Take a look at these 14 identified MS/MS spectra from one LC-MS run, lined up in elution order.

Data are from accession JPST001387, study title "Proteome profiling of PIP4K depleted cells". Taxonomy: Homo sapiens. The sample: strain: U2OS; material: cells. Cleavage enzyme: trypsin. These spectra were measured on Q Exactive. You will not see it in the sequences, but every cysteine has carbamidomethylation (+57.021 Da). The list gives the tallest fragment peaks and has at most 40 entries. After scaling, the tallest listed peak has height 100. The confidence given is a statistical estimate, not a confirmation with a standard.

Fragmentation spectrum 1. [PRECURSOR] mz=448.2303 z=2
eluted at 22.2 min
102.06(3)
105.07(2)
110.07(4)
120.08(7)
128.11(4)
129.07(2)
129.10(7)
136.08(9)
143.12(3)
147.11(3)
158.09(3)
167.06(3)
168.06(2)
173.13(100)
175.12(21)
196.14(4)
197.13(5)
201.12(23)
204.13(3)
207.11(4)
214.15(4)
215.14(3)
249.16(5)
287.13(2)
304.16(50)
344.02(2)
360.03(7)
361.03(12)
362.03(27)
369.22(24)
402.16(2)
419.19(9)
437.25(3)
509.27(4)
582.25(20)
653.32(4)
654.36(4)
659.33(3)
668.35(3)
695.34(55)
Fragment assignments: {"102.06": "E immonium", "136.08": "Y immonium", "158.09": "y1-17", "173.13": "a2", "175.12": "y1", "201.12": "b2", "287.13": "y2-17", "304.16": "y2", "402.16": "y3-17", "419.19": "y3", "582.25": "y4", "695.34": "y5"}
Top candidate: SILYDER
Match probability: 0.99
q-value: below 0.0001
Protein match: Proteasome subunit alpha type-2 (PSMA2, P25787)
Order not shown by the fragments: S1-I2

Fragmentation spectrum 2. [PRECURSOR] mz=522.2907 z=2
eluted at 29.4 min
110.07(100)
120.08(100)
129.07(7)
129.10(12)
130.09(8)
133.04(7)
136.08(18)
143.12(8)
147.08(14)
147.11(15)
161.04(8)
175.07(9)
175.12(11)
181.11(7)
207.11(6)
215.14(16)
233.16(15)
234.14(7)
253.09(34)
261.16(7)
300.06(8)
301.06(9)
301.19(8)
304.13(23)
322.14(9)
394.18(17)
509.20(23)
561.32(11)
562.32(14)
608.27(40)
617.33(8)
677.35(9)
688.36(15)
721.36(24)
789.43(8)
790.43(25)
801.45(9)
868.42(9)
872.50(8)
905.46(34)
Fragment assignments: {"129.10": "y1-18", "130.09": "y1-17", "147.11": "y1", "215.14": "a2", "617.33": "y5", "688.36": "y6", "801.45": "y7"}
Top candidate: ELLADQNLK
Match probability: 0.90
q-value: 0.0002
Protein match: Ribosomal RNA processing protein 1 homolog B (RRP1B, Q14684)
Order not shown by the fragments: E1-L2, D5-L8

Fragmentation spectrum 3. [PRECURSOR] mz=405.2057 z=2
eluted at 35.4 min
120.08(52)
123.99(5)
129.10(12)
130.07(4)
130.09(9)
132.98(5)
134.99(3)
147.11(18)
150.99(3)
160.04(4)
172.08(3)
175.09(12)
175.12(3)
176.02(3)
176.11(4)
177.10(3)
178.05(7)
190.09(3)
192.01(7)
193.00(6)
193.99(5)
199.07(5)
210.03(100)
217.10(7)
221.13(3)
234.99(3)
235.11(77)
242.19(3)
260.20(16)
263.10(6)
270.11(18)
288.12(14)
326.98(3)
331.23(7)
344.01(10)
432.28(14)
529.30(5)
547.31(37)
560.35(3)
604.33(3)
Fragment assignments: {"120.08": "F immonium", "129.10": "y1-18", "130.09": "y1-17", "147.11": "y1", "235.11": "a2", "242.19": "y2-18", "260.20": "y2", "263.10": "b2", "270.11": "int(DTA-18)", "288.12": "int(DTA)", "331.23": "y3", "432.28": "y4", "529.30": "y5-18", "547.31": "y5"}
Top candidate: DFDTALK
Match probability: 0.99
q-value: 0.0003
Protein match: Stress-induced-phosphoprotein 1 (STIP1, P31948)
Order not shown by the fragments: D1-F2

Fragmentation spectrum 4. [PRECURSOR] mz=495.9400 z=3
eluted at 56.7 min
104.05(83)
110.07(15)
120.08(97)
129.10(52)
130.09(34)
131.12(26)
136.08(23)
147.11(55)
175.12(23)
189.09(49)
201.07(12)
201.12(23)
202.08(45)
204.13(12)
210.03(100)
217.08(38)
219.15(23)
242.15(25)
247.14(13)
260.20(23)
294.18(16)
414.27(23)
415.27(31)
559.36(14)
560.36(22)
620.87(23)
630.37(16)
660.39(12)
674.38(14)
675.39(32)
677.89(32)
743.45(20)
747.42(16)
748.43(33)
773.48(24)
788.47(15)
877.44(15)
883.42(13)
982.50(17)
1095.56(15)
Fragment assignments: {"104.05": "M immonium", "129.10": "y1-18", "130.09": "y1-17", "147.11": "y1", "260.20": "y2", "620.87": "y11^2", "677.89": "y12^2"}
Top candidate: MNSDRVPDVVLIK
Match probability: 0.90
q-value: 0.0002
Protein match: 60S ribosomal export protein NMD3 (NMD3, Q96D46)
Order not shown by the fragments: S3-L11

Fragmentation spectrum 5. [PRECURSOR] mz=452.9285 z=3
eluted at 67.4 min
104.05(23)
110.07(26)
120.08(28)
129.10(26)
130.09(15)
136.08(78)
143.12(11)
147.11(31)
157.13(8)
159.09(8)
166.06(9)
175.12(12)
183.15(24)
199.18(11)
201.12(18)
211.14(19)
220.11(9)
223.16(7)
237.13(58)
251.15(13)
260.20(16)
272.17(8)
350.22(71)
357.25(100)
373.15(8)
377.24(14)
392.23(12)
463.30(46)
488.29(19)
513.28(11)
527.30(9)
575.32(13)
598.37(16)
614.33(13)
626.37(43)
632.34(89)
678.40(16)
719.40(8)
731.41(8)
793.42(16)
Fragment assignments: {"104.05": "M immonium", "110.07": "H immonium", "129.10": "y1-18", "130.09": "y1-17", "136.08": "Y immonium", "147.11": "y1", "183.15": "int(PL-28)", "211.14": "int(PL)", "223.16": "int(HI-28)", "237.13": "b2", "251.15": "int(HI)", "260.20": "y2", "350.22": "b3", "357.25": "y3", "373.15": "int(GSMP)", "463.30": "b4", "488.29": "y4", "527.30": "int(HILY)", "575.32": "y5", "598.37": "a5", "614.33": "y6-18", "626.37": "b5", "632.34": "y6", "731.41": "y7"}
Top candidate: VHILYVGSMPLK
Match probability: 0.99
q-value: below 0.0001
Protein match: Exosome complex component CSL4 (EXOSC1, Q9Y3B2)
Order not shown by the fragments: V1-H2

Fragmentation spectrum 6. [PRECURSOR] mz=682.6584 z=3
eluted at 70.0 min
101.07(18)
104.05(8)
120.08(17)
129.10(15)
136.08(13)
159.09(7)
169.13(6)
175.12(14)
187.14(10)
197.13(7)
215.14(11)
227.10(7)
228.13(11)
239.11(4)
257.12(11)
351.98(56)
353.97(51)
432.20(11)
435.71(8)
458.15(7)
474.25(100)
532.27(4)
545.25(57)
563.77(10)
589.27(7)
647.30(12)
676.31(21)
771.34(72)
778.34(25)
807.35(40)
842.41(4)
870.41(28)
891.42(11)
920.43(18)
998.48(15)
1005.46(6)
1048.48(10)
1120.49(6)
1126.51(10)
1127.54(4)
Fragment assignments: {"101.07": "Q immonium", "104.05": "M immonium", "175.12": "y1", "227.10": "int(PE)", "228.13": "int(VQ)", "257.12": "int(QQ)", "435.71": "b8^2", "474.25": "y4", "545.25": "b5", "563.77": "b10^2", "589.27": "y5", "676.31": "y6", "771.34": "b7", "778.34": "b14-17^2", "807.35": "y7", "842.41": "a8", "870.41": "b8", "920.43": "y8", "998.48": "b9", "1048.48": "y9", "1126.51": "b10"}
Top candidate: RAMADPEVQQIMSDPAMR
Match probability: 0.99
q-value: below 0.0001
Protein match: Stress-induced-phosphoprotein 1 (STIP1, P31948)
Order not shown by the fragments: R1-D5, P6-E7, P15-M17
Apparently also in the isolation window: GSTDNLMDDIER/2 at m/z 683.30, with y4 532.27, y5 647.30, y7 891.42, y8 1005.46, y9 1120.49

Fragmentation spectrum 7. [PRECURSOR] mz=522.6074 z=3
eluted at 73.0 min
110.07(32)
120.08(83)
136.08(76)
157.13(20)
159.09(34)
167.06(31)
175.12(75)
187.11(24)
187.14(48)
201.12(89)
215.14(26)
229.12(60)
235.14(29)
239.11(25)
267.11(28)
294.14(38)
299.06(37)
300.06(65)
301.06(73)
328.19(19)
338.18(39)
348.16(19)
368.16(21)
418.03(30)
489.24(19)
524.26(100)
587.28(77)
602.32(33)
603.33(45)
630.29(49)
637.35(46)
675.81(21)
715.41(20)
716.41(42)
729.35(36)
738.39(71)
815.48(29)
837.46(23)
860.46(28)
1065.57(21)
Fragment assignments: {"110.07": "H immonium", "136.08": "Y immonium", "159.09": "W immonium", "175.12": "y1", "235.14": "a2", "328.19": "int(EVV)", "338.18": "y2", "368.16": "int(THE)", "524.26": "y3", "630.29": "b5", "637.35": "y4", "729.35": "b6", "738.39": "y5", "837.46": "y6", "1065.57": "y8"}
Top candidate: VYTHEVVTLWYR
Match probability: 0.99
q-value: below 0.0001
Protein match: Cyclin-dependent kinase 1 (CDK1, P06493)
Order not shown by the fragments: V1-H4

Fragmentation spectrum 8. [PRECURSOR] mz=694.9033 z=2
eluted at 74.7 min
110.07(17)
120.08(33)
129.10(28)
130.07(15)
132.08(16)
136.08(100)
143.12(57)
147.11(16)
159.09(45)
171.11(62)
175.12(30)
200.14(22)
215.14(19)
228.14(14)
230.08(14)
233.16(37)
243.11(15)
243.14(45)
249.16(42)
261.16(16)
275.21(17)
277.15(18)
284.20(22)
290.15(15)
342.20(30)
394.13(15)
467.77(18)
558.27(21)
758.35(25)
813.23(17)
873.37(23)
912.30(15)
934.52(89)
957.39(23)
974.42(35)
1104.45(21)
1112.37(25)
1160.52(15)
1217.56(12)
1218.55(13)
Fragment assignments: {"110.07": "H immonium", "175.12": "y1", "215.14": "a2", "243.14": "b2", "342.20": "b3", "467.77": "y8^2", "934.52": "y8"}
Top candidate: ELVIPLIQNGHR
Match probability: 0.90
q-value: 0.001
Protein match: G-patch domain and KOW motifs-containing protein (GPKOW, Q92917)
Order not shown by the fragments: E1-L2, P5-H11

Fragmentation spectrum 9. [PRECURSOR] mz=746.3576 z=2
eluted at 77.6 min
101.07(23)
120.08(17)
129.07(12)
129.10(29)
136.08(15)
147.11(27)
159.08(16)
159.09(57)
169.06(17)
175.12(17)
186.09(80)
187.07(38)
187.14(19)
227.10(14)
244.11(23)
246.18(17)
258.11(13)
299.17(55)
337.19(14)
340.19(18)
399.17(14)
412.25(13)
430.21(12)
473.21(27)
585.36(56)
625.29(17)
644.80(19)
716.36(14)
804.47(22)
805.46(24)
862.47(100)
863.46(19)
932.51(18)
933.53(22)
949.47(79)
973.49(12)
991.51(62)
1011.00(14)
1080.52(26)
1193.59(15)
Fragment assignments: {"101.07": "int(AG-28)", "129.07": "int(AG)", "129.10": "y1-18", "136.08": "Y immonium", "147.11": "y1", "159.08": "a2", "159.09": "W immonium", "169.06": "b2-18", "187.07": "b2", "227.10": "int(PE)", "246.18": "y2", "258.11": "b3", "340.19": "int(PEI)", "585.36": "y5", "862.47": "y8", "991.51": "y9"}
Top candidate: GEAGWEGGYPEIVK
Match probability: 0.99
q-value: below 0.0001
Protein match: RNA cytosine C(5)-methyltransferase NSUN2 (NSUN2, Q08J23)
Order not shown by the fragments: G1-E2, G4-W5, G7-Y9, P10-I12

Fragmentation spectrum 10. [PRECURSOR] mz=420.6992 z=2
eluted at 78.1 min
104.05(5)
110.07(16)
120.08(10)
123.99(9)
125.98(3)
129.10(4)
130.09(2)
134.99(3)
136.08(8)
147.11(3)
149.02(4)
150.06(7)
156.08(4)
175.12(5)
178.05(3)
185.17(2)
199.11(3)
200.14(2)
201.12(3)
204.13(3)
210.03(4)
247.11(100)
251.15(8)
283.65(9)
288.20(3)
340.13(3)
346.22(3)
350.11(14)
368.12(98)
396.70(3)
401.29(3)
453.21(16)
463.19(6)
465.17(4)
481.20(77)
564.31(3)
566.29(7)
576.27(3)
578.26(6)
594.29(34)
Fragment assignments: {"104.05": "M immonium", "110.07": "H immonium", "150.06": "y1", "247.11": "y2", "251.15": "int(HL)", "340.13": "a3", "350.11": "b3-18", "368.12": "b3", "453.21": "a4", "463.19": "b4-18", "481.20": "b4", "566.29": "a5", "576.27": "b5-18", "594.29": "b5"}
Top candidate: DDHLLPM
Match probability: 0.98
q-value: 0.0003
Protein match: Cation-dependent mannose-6-phosphate receptor (M6PR, P20645)
Order not shown by the fragments: D1-H3

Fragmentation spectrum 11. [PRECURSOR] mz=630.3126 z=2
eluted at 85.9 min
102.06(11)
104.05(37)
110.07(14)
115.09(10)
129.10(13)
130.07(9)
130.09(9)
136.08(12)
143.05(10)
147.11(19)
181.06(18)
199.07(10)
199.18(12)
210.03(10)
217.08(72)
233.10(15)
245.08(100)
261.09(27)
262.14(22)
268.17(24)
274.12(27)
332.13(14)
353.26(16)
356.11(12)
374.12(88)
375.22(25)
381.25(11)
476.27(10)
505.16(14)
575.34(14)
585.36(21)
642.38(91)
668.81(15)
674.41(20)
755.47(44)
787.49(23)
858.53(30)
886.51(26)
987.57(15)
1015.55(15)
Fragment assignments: {"102.06": "E immonium", "104.05": "M immonium", "129.10": "y1-18", "130.09": "y1-17", "147.11": "y1", "217.08": "a2", "233.10": "int(EM-28)", "245.08": "b2", "261.09": "int(EM)", "262.14": "y2", "268.17": "int(IGP)", "356.11": "b3-18", "374.12": "b3", "375.22": "y3", "381.25": "int(IGPI)", "505.16": "b4", "585.36": "y5", "642.38": "y6", "755.47": "y7", "886.51": "y8", "1015.55": "y9"}
Top candidate: DEEMIGPIIDK
Match probability: 0.99
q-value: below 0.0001
Protein match: Obg-like ATPase 1 (OLA1, Q9NTK5)
Order not shown by the fragments: D1-E2, P7-I8
Apparently also in the isolation window: AAMEALVVEVTK/2 at m/z 630.85, with y4 476.27, y5 575.34, y6 674.41, y7 787.49, y8 858.53, y9 987.57

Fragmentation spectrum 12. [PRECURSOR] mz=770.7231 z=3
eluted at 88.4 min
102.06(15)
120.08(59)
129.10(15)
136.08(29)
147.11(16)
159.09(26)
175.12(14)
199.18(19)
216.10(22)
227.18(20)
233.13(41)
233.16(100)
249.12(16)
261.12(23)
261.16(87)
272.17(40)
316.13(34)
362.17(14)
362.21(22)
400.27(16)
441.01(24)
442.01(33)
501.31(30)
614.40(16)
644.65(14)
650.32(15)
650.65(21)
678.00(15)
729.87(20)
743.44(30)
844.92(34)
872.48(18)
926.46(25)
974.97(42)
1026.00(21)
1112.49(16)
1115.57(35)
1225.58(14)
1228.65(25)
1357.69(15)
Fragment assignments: {"102.06": "E immonium", "120.08": "F immonium", "136.08": "Y immonium", "175.12": "y1", "233.13": "int(PY-28)", "233.16": "a2", "249.12": "int(FT)", "261.12": "int(PY)", "261.16": "b2", "272.17": "y2", "362.17": "int(TPY)", "362.21": "b3", "400.27": "y3", "501.31": "y4", "614.40": "y5", "650.32": "y16^3", "650.65": "y16^3 isotope", "729.87": "y12^2", "743.44": "y6", "844.92": "y14^2", "872.48": "y7", "926.46": "y15^2", "974.97": "y16^2", "1115.57": "y9", "1228.65": "y10", "1357.69": "y11"}
Top candidate: LFTPYTETEINEEELTKPR
Match probability: 0.99
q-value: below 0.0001
Protein match: Rab proteins geranylgeranyltransferase component A 2 (CHML, P26374)
Order not shown by the fragments: L1-F2, T6-E7, N11-E12

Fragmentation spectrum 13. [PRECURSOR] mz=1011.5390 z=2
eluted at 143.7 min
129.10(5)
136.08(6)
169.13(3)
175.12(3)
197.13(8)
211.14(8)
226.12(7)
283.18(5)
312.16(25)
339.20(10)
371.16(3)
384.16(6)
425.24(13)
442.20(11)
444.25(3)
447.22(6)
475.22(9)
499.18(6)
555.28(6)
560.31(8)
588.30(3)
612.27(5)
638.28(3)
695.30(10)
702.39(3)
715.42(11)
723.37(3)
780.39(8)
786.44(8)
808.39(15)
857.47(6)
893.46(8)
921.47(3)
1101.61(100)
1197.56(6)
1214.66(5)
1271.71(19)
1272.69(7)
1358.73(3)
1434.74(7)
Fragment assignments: {"136.08": "Y immonium", "169.13": "int(PV-28)", "175.12": "y1", "197.13": "int(PV)", "211.14": "b2", "312.16": "int(PVD)", "384.16": "int(YYG)", "425.24": "b4", "475.22": "int(PVDY)", "499.18": "int(DYYG)", "560.31": "a5", "588.30": "b5", "638.28": "int(PVDYY)", "695.30": "int(PVDYYG)", "780.39": "a7", "786.44": "y8", "808.39": "b7", "857.47": "y9", "921.47": "b8", "1101.61": "y11", "1271.71": "y13"}
Top candidate: LPVDYYGIPFAAPTALASR
Match probability: 0.99
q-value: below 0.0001
Protein match: Ubiquitin-associated protein 2 (UBAP2, Q5T6F2)
Order not shown by the fragments: L1-P2, V3-D4, P9-F10, A12-S18

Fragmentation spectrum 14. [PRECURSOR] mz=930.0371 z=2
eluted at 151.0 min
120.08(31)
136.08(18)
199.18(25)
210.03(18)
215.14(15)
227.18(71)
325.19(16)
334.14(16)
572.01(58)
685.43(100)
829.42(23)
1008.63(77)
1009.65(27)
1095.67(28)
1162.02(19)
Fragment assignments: {"120.08": "F immonium", "199.18": "a2", "215.14": "int(TI)", "227.18": "b2", "325.19": "int(PVQ)", "334.14": "int(FGE)", "685.43": "y6", "1008.63": "y9", "1095.67": "y10"}
Top candidate: LLFGEGFSPLLPVQTIK
Match probability: 0.90
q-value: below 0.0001
Protein match: Forkhead box protein M1 (FOXM1, Q08050)
Order not shown by the fragments: F3-F7, P9-L11, P12-K17